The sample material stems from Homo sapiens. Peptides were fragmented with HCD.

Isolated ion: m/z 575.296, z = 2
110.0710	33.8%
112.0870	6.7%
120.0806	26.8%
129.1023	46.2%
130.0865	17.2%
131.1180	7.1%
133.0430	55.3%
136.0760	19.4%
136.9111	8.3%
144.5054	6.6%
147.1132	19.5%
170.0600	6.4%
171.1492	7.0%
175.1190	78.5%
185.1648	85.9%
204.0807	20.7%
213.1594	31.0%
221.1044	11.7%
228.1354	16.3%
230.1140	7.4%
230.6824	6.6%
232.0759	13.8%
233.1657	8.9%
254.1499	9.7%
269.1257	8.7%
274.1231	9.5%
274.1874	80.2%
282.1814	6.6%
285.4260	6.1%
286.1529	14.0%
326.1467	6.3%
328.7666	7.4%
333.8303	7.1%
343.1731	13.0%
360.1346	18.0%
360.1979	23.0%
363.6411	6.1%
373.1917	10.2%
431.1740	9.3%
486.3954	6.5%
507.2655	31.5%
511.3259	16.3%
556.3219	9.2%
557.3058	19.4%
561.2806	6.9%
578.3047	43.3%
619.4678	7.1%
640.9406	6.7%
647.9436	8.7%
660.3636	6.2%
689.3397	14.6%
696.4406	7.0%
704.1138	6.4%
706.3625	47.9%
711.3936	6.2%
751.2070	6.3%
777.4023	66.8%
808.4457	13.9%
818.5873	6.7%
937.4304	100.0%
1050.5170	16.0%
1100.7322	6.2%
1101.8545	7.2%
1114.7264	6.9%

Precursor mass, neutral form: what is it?
The expression (m/z − 1.00728) × 2 evaluates to 1148.577 Da.

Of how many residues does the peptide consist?
10 residues long.

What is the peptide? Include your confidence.
VLC(cam)AQAFGQR
Match confidence: firm, 99%

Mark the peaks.
937.4304 is y8; 185.1648 is a2; 175.1190 is y1; 777.4023 is y7; 133.0430 is imm(C(cam)); 706.3625 is y6; 578.3047 is y5; 507.2655 is y4; 213.1594 is b2; 120.0806 is imm(F); 360.1979 is y3; 204.0807 is internal-C(cam)A-CO; 360.1346 is internal-C(cam)AQ; 1050.5170 is y9; 689.3397 is y6-NH3; 286.1529 is y2-NH3; 232.0759 is internal-C(cam)A; 343.1731 is y3-NH3; 373.1917 is b3; 274.1231 is internal-LC(cam); 431.1740 is internal-C(cam)AQA; 561.2806 is y5-NH3; 112.0870 is imm(R-NH3)

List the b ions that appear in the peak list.
b2 and b3.

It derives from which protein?
Formimidoyltransferase-cyclodeaminase (FTCD, O95954), residues 105 to 114.

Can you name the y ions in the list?
y1, y3, y4, y5, y6, y7, y8 and y9.